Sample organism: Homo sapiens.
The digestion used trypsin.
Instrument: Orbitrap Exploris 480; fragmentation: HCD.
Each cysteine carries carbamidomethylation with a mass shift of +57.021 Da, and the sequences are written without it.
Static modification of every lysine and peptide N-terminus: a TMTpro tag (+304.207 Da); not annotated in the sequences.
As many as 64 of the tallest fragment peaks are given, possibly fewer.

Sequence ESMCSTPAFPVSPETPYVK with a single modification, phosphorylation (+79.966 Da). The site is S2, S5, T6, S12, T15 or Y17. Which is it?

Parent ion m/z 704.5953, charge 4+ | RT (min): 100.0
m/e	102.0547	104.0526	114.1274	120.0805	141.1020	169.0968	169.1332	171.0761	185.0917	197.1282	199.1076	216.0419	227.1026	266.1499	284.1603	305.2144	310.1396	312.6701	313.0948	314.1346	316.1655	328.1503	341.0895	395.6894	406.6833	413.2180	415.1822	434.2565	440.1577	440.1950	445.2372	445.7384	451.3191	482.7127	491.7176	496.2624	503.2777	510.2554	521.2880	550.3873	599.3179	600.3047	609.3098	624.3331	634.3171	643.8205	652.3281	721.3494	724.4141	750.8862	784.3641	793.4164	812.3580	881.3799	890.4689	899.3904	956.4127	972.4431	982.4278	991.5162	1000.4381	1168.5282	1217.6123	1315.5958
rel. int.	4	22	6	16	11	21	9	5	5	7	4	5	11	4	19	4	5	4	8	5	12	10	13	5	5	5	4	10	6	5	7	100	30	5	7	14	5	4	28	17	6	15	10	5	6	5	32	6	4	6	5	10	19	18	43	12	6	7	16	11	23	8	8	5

ESMCSTPAFPVSPETPY(+79.97)VK, with Y17 as the site. Checked against y4^2 at 445.7384, y3 at 793.4164 and y4 at 890.4689: Y17 fits, no fit for T15. Looking at y4^2 at 445.7384, y5^2 at 496.2624 and y4 at 890.4689, the match is with Y17, not with S12. Y17 accounts for y4^2 at 445.7384, y4 at 890.4689 and b6 at 1000.4381, which T6 cannot do.

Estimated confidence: secure
Fragment matches:
ion	m/z
imm. E	102.05
imm. M	104.05
imm. F	120.08
internal-PA-CO	141.10
internal-PA	169.10
internal-PV-CO	169.13
internal-SP	185.09
internal-PV	197.13
internal-TP	199.11
imm. Y(ph)	216.04
internal-PE	227.10
internal-PVS-H2O	266.15
internal-PVS	284.16
whole tag	305.21
internal-PET-H2O	310.14
internal-PY(+79.97)-CO	313.09
internal-SPE	314.13
internal-PAF	316.17
internal-PET	328.15
internal-PY(+79.97)	341.09
internal-PAFP	413.22
internal-SPET	415.18
b1	434.26
internal-PY(+79.97)V	440.16
y4^2	445.74
y1	451.32
y5^2	496.26
b2-H2O	503.28
internal-PVSPE	510.26
b2	521.29
y2	550.39
internal-PAFPVS	599.32
y7-H2O^2	600.30
y7^2	609.31
a3	624.33
b3-H2O	634.32
y8-H2O^2	643.82
b3	652.33
y10^2	750.89
a4	784.36
y3	793.42
b4	812.36
b5-H2O	881.38
y4	890.47
b5	899.39
a6	972.44
b6-H2O	982.43
y5	991.52
b6	1000.44
b8	1168.53
y7	1217.61
b9	1315.60